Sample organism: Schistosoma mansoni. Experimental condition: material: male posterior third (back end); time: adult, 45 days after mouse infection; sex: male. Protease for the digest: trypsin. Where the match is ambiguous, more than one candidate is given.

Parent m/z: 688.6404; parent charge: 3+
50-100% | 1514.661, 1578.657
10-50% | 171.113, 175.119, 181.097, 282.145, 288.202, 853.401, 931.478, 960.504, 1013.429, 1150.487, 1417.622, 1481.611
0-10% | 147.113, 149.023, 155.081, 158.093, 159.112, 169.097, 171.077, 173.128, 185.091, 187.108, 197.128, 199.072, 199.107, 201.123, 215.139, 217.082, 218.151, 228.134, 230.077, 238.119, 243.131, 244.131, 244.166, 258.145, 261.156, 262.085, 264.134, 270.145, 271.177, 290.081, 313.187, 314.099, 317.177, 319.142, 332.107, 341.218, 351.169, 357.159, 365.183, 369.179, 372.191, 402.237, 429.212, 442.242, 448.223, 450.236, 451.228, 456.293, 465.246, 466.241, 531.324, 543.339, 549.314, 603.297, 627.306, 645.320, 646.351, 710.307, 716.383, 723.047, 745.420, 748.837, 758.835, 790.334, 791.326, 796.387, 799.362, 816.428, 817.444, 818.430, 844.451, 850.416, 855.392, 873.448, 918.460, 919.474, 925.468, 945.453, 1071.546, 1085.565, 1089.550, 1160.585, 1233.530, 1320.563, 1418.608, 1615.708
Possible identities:
1) VSPTTPPSM[Oxidation]HC[Carbamidomethyl]GSC[Carbamidomethyl]GGFIR (prob. 0.99)
Modified residues: oxidation on M9, carbamidomethylation on C11 and carbamidomethylation on C14
Molecular formula: C85H134N26O28S3
Monoisotopic mass: 2062.9023 Da
Precursor error: -1.4 ppm
Matched intensity: 47%
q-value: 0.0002
Organism: Schistosoma mansoni
Measured neutral mass: 2062.899 Da
Stretches of unproven order: V1-S2, P3-T5, P7-M9, G12-C14, G15-F17
What each peak is: 158.093 y1-NH3 | 159.112 a2 | 169.097 b2-H2O | 175.119 y1 | 187.108 b2 | 264.134 PPS-H2O internal | 271.177 y2-NH3 | 282.145 PPS internal | 288.202 y2 | 549.314 y5 | 853.401 y8 | 1013.429 y9 | 1150.487 y10 | 1233.530 y11-CH4SO | 1320.563 y12-CH4SO | 1481.611 y13 | 1514.661 y14-CH4SO | 1578.657 y14 | 1615.708 y15-CH4SO
Likely interfering peptide: SSLESQVDDLKR (2+, m/z 688.86): 531.324 y4 | 646.351 y5 | 745.420 y6 | 1089.550 y9